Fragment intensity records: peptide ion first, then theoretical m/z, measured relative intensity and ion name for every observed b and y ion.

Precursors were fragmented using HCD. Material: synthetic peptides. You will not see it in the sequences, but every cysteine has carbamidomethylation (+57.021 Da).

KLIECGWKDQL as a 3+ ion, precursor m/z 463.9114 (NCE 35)
132.102 100 y1
242.186 39 b2
260.160 4 y2
355.270 100 b3
484.313 75 b4
503.282 29 y4
565.787 54 b9++
629.816 7 b10++
644.344 14 b5
689.362 11 y5
701.365 21 b6
746.383 14 y6
887.444 32 b7
906.414 11 y7

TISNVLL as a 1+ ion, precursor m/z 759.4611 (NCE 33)
215.139 67 b2
245.186 15 y2
302.171 16 b3
416.214 55 b4
515.282 100 b5
628.366 9 b6

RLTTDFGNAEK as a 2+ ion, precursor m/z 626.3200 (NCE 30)
147.113 61 y1
270.192 3 b2
276.155 35 y2
347.193 22 y3
371.240 6 b3
396.206 7 b7++
453.227 17 b8++
461.235 7 y4
472.288 6 b4
488.746 26 b9++
518.257 15 y5
553.267 8 b10++
587.315 100 b5
665.325 57 y6
734.383 21 b6
791.405 35 b7
905.448 45 b8
976.485 47 b9
1095.532 5 y10
1105.527 63 b10

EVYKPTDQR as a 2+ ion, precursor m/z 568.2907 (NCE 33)
175.119 6 y1
229.118 18 b2
303.178 56 y2
308.656 2 y5++
372.704 8 y6++
392.182 3 b3
418.204 2 y3
454.235 7 y7++
503.769 3 y8++
519.252 3 y4
520.277 2 b4
616.305 100 y5
744.400 15 y6
833.404 9 b7
907.463 17 y7

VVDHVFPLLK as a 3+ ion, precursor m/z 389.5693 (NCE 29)
147.113 83 y1
199.144 14 b2
226.119 2 b4++
235.670 12 y4++
260.197 59 y2
275.653 3 b5++
349.187 5 b6++
373.281 14 y3
397.713 2 b7++
427.268 100 y7++
451.230 68 b4
470.334 96 y4
484.782 85 y8++
534.316 100 y9++
550.298 24 b5
617.402 80 y5
697.367 22 b6
716.471 67 y6
853.529 10 y7
907.504 3 b8
968.556 5 y8

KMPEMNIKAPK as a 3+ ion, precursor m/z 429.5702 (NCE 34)
147.113 57 y1
244.166 100 y2
260.143 11 b2
315.203 43 y3
401.236 6 y7++
443.298 31 y4
465.758 6 y8++
486.238 14 b4
514.284 69 y9++
556.382 14 y5
579.804 6 y10++
617.279 6 b5
670.425 17 y6
801.465 34 y7
930.508 31 y8
1027.560 6 y9

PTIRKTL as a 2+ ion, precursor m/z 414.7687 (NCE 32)
132.102 10 y1
199.108 10 b2
233.150 5 y2
298.698 3 b5++
349.221 11 b6++
361.245 4 y3
366.242 5 y6++
468.293 3 b4
517.346 15 y4
596.388 11 b5
630.430 42 y5
697.436 5 b6
731.477 100 y6